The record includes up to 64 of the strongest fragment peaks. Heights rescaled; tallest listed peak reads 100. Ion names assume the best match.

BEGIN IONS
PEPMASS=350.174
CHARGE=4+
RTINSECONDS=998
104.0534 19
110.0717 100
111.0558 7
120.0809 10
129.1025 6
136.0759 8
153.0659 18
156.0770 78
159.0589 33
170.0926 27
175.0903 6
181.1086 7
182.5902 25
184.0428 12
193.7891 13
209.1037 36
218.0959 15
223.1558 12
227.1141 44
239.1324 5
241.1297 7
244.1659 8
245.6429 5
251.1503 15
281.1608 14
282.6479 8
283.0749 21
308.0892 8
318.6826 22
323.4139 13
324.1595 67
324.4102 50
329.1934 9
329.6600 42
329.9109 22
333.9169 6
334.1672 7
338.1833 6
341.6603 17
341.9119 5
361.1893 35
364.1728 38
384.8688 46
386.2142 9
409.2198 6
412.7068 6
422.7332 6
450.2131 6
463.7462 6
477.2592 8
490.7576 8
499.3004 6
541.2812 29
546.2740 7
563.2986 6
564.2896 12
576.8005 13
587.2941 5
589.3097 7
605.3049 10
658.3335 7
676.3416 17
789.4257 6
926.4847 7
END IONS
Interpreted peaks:
  156.08 y1
  227.11 y2
  364.17 y3
  182.59 y3²⁺
  477.26 y4
  239.13 y4²⁺
  564.29 y5
  282.65 y5²⁺
  412.71 y7²⁺
  490.76 y8²⁺
  541.28 y9²⁺
  361.19 y9³⁺
  576.80 y10²⁺
  384.87 y10³⁺
  209.10 y2-H2O
  546.27 y5-H2O
  218.10 a2
  223.16 IH-CO internal
  251.15 IH internal
  329.19 ATR internal
  338.18 SIH internal
  409.22 SIHA internal
  104.05 Imm-M
  110.07 Imm-H
  136.08 Imm-Y
Plausible peptides: {"NMATRPYSIHAH": 0.99}
PTMs: none | Chemical formula: C60H92N20O17S | Calculated monoisotopic mass: 1396.6670 Da | Bond coverage: 9 of 11 | Organism: Homo sapiens | Observed mass: 1396.667 Da

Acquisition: Source organism: Homo sapiens. Plasma proteomes of obese participants were profiled longitudinally across 8 weeks of low-calorie diet weight loss and one year of weight maintenance, with seven visits per participant measured in quadruplicate. Additional deeply depleted plasma samples from healthy donors were measured to build a peptide library for identification transfer. The sample: material: blood plasma. Fragmented by HCD.